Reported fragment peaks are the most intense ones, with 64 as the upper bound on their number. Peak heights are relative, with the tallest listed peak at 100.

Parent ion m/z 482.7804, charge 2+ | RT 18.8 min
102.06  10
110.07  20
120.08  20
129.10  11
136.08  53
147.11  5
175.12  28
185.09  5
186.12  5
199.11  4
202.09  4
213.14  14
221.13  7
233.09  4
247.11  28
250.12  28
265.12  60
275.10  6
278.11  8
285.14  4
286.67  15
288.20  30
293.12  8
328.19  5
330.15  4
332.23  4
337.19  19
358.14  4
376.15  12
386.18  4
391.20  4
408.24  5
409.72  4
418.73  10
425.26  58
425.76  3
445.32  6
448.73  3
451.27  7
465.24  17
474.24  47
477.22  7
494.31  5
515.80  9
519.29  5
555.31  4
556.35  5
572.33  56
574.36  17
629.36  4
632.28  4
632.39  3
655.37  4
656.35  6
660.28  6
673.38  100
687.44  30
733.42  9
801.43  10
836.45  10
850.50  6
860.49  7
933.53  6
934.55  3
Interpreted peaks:
| m/z | ion |
|---|---|
| 147.11 | y1 +K |
| 332.23 | y3 +GK |
| 445.32 | y4 +I |
| 574.36 | y5 +E |
| 687.44 | y6 +I |
| 850.50 | y7 +Y |
| 425.76 | y7²⁺ |
| 278.11 | b2 +NY |
| 391.20 | b3 +I |
| 409.72 | b7²⁺ |
| 129.10 | y1-H2O |
| 556.35 | y5-H2O |
| 801.43 | b7-NH3 |
| 250.12 | a2 |
| 519.29 | internal-YIEI |
| 102.06 | E immonium |
| 136.08 | Y immonium |
Proposed sequence: NYIEIGKK, high
Modified residues: none | Molecular formula: C44H73N11O13 | Theoretical neutral mass: 963.5389 Da | Share of listed intensity explained: 23% | Cleavages seen: 6 of 7 | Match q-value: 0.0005 | From protein: L-glutamate gamma-semialdehyde dehydrogenase (DEACI_1914, A0A8S0X513) | Organism: Acididesulfobacillus acetoxydans | Neutral mass: 963.546 Da

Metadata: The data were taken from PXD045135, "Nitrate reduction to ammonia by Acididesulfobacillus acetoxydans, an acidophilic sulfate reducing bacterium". Sample species: Acididesulfobacillus acetoxydans. The sample: strain: DSM 29876; material: cells; medium: anoxic basal medium with glycerol and yeast extract; time: mid-exponential phase; treatment: nitrate as electron acceptor (20 mM nitrate). Proteins were cut into peptides with trypsin. Which instrument and fragmentation? Orbitrap Exploris 480 and HCD.